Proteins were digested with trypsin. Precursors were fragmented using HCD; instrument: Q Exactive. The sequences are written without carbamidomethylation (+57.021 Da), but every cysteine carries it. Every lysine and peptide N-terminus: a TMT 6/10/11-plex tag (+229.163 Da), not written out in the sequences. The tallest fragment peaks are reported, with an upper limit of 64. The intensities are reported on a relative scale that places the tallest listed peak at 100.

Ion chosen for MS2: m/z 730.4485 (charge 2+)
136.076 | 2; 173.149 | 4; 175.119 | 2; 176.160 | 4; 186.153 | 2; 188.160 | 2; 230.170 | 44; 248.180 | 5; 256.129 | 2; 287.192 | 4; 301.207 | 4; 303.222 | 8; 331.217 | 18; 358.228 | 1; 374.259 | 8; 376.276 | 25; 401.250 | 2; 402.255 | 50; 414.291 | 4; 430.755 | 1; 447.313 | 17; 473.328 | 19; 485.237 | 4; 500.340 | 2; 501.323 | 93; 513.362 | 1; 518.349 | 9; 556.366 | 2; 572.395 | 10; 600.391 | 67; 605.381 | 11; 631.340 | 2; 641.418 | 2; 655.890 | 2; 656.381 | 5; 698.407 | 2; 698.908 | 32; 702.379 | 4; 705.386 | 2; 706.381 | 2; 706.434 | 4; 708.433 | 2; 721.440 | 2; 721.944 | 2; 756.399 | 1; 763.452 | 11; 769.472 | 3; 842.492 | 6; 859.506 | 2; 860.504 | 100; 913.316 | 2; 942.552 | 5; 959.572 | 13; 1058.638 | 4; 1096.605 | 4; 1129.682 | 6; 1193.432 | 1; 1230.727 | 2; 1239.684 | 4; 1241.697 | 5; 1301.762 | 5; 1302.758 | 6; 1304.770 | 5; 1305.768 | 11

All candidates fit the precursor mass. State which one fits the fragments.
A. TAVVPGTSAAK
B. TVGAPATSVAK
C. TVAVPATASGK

A (TAVVPGTSAAK). Matched b and y ions: 16 for A, 4 for B and 9 for C.

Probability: 0.99
Labelled peaks: 376.276 y1, 447.313 y2, 518.349 y3, 605.381 y4, 706.434 y5, 763.452 y6, 860.504 y7, 430.755 y7 2+, 959.572 y8, 1058.638 y9, 1129.682 y10, 331.217 b1, 402.255 b2, 501.323 b3, 600.391 b4, 942.552 b8, 500.340 y3-H2O, 842.492 y7-H2O, 303.222 a1, 374.259 a2, 473.328 a3, 572.395 a4, 721.440 prec-H2O 2+, 256.129 int PGT, 485.237 int PGTSAA, 230.170 intact tag, 721.944 prec-H2O 2+ isotope